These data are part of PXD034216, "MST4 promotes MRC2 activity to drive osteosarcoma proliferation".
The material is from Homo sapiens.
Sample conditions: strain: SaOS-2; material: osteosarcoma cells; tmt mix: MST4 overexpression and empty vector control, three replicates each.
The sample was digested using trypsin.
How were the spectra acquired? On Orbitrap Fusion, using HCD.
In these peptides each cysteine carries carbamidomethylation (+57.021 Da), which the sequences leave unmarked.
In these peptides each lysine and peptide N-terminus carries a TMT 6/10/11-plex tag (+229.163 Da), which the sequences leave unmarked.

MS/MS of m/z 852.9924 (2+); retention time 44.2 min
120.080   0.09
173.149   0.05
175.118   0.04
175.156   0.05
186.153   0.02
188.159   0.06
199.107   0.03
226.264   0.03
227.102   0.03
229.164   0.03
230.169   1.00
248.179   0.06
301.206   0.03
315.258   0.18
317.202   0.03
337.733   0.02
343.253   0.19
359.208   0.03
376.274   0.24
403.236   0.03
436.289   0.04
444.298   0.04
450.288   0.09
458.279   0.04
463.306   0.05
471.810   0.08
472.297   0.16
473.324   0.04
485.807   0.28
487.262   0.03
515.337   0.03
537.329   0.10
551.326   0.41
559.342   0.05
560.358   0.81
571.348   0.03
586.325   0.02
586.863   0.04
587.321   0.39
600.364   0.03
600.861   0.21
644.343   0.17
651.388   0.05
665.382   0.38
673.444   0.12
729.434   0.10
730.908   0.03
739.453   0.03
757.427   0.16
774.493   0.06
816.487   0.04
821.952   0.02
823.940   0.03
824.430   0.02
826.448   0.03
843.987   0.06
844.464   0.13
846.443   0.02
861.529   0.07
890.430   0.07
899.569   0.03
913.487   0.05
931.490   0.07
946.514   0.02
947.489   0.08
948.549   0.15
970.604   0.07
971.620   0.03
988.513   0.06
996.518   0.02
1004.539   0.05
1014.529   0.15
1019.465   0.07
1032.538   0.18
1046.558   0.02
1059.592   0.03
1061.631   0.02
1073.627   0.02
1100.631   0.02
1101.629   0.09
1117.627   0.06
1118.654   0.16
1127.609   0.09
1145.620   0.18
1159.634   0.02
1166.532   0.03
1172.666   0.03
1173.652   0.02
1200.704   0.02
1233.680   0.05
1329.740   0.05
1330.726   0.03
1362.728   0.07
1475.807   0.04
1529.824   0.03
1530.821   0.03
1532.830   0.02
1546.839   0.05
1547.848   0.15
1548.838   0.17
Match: IEDGISSTLPSK - firm
Modifications: only the fixed ones
Elemental formula: C69[13C]8H131N15[15N]2O25
Calculated monoisotopic mass: 1703.9711 Da
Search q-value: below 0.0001
Protein match: Leucine zipper protein 1 (LUZP1, Q86V48)
Position in protein: 242-253
Taxon: Homo sapiens
Measured neutral mass: 1703.970 Da
Stretches of unproven order: none
Ions assigned: 230.169 -> intact tag; 315.258 -> a1; 343.253 -> b1; 376.274 -> y1; 444.298 -> a2; 463.306 -> y2; 472.297 -> b2; 560.358 -> y3; 587.321 -> b3; 644.343 -> b4; 673.444 -> y4; 729.434 -> a5; 757.427 -> b5; 774.493 -> y5; 826.448 -> b6-18; 843.987 -> prec-18^2+; 844.464 -> b6; 861.529 -> y6; 913.487 -> b7-18; 931.490 -> b7; 948.549 -> y7; 1004.539 -> a8; 1014.529 -> b8-18; 1032.538 -> b8; 1061.631 -> y8; 1101.629 -> y9-17; 1117.627 -> a9; 1118.654 -> y9; 1127.609 -> b9-18; 1145.620 -> b9; 1233.680 -> y10; 1362.728 -> y11